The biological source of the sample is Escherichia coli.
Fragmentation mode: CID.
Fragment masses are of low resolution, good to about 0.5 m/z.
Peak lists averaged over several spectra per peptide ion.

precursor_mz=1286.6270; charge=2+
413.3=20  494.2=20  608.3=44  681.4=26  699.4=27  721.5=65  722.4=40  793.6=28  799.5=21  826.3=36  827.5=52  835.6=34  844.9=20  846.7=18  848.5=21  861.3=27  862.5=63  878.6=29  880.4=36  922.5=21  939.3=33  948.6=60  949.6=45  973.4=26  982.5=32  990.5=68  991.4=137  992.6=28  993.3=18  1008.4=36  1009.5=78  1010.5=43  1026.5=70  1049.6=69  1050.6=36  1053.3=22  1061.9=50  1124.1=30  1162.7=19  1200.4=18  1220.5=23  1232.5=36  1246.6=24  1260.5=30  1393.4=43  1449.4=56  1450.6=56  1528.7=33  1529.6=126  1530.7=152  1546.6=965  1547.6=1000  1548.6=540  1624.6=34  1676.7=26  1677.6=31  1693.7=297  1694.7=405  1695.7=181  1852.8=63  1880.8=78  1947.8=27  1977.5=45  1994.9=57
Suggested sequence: YSTVQNWFPGDNNTGGILNFVTK
Probability: 0.90
Mods: none
Share of listed intensity explained: 55%
Organism: Escherichia coli
Ions assigned:
494.2  y4
608.3  y5
721.5  y6
722.4  y6 iso1
861.3  b7-H2O
862.5  b7-NH3
948.6  y9
949.6  y9 iso1
1008.4  b8-H2O
1009.5  b8-NH3
1010.5  b8-NH3 iso1
1026.5  b8
1049.6  y10
1050.6  y10 iso1
1162.7  b10-H2O
1528.7  y15-H2O
1529.6  y15-NH3
1546.6  y15
1547.6  y15 iso1
1624.6  b14
1676.7  y16-NH3
1677.6  y16-NH3 iso1
1693.7  y16
1947.8  b18-NH3